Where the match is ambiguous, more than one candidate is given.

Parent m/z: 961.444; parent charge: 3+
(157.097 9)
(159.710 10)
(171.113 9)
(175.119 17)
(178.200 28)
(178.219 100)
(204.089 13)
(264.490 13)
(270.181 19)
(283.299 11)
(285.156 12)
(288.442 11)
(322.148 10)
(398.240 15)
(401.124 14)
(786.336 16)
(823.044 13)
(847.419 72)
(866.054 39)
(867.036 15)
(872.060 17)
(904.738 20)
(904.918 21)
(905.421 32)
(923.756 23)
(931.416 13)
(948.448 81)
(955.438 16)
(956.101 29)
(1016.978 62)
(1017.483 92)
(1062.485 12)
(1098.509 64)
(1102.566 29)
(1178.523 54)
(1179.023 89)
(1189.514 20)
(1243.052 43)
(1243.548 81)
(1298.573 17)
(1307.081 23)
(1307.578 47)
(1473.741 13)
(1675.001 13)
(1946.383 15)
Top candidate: LGVQEC[+57.0215]YHSN[+0.9840]GQSYRGTYFTTVTGR (very likely)
Modified residues: carbamidomethylation on C6 and deamidation on N10
Theoretical neutral mass: 2881.3090 Da
Order not shown by the fragments: L1-G2, S9-N10, G11-R15, G16-G24
Assigned peaks:
1017.483 → y18(2+) isotope
1179.023 → y20(2+) isotope
1243.548 → y21(2+) isotope
948.448 → y17(2+)
847.419 → y15(2+)
1098.509 → y19(2+)
1016.978 → y18(2+)
1178.523 → y20(2+)
1307.578 → y22(2+) isotope
1243.052 → y21(2+)
1102.566 → y10
1307.081 → y22(2+)
904.738 → y23(3+)
270.181 → b3
175.119 → y1
1298.573 → y22-17(2+)
955.438 → parent-18(3+)
398.240 → b4
285.156 → GVQ internal
157.097 → GV internal
171.113 → b2

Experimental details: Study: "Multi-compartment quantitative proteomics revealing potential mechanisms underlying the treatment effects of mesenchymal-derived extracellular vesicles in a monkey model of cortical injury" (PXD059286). Sample origin: Macaca mulatta. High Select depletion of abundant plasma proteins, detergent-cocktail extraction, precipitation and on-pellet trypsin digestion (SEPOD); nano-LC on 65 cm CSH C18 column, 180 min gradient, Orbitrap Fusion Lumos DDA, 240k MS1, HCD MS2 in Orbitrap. Sample details: material: depleted plasma; health: cortical injury of primary motor cortex; time: 14 days after injury (before second infusion). Protease used: trypsin. MS/MS on Orbitrap Fusion Lumos, fragmentation by HCD.